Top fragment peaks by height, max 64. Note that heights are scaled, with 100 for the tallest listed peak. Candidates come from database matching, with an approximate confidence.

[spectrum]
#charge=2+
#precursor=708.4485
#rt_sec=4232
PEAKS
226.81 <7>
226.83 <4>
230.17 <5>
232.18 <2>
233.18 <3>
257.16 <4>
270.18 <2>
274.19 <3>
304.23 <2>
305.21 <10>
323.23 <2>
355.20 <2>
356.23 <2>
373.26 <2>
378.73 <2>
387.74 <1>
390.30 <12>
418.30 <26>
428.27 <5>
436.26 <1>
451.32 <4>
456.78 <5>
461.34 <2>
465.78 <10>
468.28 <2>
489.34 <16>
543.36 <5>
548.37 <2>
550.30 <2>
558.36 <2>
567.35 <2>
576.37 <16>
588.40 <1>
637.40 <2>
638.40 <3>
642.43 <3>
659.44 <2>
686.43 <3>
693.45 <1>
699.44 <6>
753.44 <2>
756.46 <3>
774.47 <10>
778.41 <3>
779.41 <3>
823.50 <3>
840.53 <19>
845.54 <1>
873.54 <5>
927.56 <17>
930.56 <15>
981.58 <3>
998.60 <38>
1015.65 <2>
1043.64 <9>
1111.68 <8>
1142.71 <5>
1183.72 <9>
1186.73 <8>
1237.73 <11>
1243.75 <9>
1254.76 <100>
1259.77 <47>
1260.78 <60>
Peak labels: y2-NH3+ 257.16 | internal VGL 270.18 | y2+ 274.19 | whole tag 305.21 | internal PTVG 355.20 | y3-NH3+ 356.23 | y3+ 373.26 | a1+ 390.30 | b1+ 418.30 | a2+ 461.34 | internal PTVGL 468.28 | b2+ 489.34 | y5+ 543.36 | a3+ 548.37 | b3-H2O+ 558.36 | internal PTVGLV 567.35 | b3+ 576.37 | y6+ 642.43 | parent-H2O++ 699.44 | b5-H2O+ 756.46 | b5+ 774.47 | y8-NH3+ 823.50 | y8+ 840.53 | a6+ 845.54 | b6+ 873.54 | y9+ 927.56 | b7+ 930.56 | y10-NH3+ 981.58 | y10+ 998.60 | a8+ 1015.65 | b8+ 1043.64 | b9+ 1142.71
First choice: (+304.21)-LASPTVGLVVR
Assignment confidence: very high
Modifications: a TMTpro tag on the N-terminus | Calculated monoisotopic mass: 1414.8832 Da | From protein: PorV/PorQ family protein (Bd3145, Q6MIL0) | Location: 248-258

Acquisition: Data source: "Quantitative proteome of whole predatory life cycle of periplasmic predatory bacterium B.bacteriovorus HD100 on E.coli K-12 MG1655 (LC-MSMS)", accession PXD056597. Origin (species): Bdellovibrio bacteriovorus HD100. Conditions of this sample: strain: HD100 and K-12 MG1655; material: cell pellet; genotype: wild type; medium: Ca/HEPES buffer. Cleaved with trypsin. The instrument was Orbitrap Fusion Lumos.